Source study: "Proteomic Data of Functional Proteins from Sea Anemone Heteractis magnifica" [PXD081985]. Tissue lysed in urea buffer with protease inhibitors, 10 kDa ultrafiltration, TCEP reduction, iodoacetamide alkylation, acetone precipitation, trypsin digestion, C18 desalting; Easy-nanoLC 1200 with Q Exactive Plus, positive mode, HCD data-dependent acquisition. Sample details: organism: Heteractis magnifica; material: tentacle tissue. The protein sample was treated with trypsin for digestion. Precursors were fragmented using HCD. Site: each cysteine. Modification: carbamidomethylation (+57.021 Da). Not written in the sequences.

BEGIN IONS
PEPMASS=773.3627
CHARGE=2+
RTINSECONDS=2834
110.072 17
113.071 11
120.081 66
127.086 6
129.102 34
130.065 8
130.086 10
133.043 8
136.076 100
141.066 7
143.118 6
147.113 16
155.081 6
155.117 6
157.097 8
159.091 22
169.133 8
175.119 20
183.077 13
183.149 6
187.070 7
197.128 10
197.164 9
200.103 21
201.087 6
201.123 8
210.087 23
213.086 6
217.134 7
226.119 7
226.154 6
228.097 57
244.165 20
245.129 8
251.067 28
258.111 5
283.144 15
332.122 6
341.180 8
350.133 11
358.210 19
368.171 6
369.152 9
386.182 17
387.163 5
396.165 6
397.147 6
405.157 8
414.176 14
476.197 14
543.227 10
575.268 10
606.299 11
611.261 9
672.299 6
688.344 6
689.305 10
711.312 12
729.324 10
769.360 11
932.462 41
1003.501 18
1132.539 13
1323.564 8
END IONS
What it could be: {"[+26.0157]-NSWEAPFCAVNPK": "85%"}
Modified residues: an acetaldehyde adduct on the N-terminus
Theoretical neutral mass: 1544.7082 Da
Error: +1.7 ppm
Intensity explained: 60%
Backbone bonds with an ion: 10 of 12
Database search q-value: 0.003
Observed mass: 1544.711 Da
Annotated peaks: 120.08: Imm-F, 228.10: b2, 932.46: y8, 129.10: y1-H2O, 210.09: b2-H2O, 159.09: Imm-W, 200.10: a2, 244.17: y2, 358.21: y3, 1003.50: y9, 386.18: a3, 147.11: y1, 414.18: b3, 476.20: APFC internal, 1132.54: y10, 183.08: EA-H2O internal, 711.31: b6, 113.07: a1, 130.09: y1-NH3, 689.31: PFCAVN internal, 575.27: PFCAV internal, 369.15: WEA-H2O internal, 245.13: PF internal, 133.04: Imm-C(cam), 405.16: PFC internal, 341.18: y3-NH3, 217.13: PF-CO internal, 141.07: b1, 396.17: b3-H2O, 688.34: y6, 226.15: y2-H2O, 201.09: EA internal, 397.15: b3-NH3, 387.16: WEA internal